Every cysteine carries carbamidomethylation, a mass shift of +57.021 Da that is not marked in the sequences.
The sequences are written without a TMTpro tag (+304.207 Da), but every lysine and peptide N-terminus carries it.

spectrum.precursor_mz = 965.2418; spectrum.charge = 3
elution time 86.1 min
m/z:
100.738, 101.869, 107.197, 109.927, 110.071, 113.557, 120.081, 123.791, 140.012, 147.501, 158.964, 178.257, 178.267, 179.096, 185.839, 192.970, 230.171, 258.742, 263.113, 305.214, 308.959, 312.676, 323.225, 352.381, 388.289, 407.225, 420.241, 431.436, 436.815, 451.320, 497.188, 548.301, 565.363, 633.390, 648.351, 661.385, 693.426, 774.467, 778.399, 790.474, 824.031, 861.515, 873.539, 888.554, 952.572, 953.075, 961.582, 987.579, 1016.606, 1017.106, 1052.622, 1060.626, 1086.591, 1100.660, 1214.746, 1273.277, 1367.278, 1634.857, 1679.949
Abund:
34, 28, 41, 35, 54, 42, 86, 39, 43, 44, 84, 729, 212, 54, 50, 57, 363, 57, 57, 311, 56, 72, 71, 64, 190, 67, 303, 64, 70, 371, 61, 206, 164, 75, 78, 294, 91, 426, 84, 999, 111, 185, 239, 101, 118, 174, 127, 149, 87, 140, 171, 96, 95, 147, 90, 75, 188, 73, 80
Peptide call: DQLIVNLLKEEQAPQNK picked at isotope +1
Est. probability: 80%
Competing matches: DQLIVDLLKEEQAPQNK (prob. 5%)
The evidence is split between these peptides.
Explained peaks (first sequence): [(790.474, "y4"), (774.467, "b4"), (451.320, "y1"), (305.214, "whole tag"), (420.241, "b1"), (661.385, "b3"), (873.539, "b5"), (548.301, "b2"), (861.515, "y5"), (953.075, "b11(2+) M+1"), (565.363, "y2"), (987.579, "b6"), (1100.660, "b7"), (1017.106, "b12(2+) M+1"), (952.572, "b11(2+)"), (693.426, "y3"), (1016.606, "b12(2+)"), (1679.949, "y9"), (633.390, "a3")]

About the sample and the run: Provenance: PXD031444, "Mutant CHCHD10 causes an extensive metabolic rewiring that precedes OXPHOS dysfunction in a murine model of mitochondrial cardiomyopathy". The sample originates from Mus musculus. Recorded for this sample: material: heart. Proteins were digested with trypsin. Run on Orbitrap Fusion Lumos, fragmented with HCD.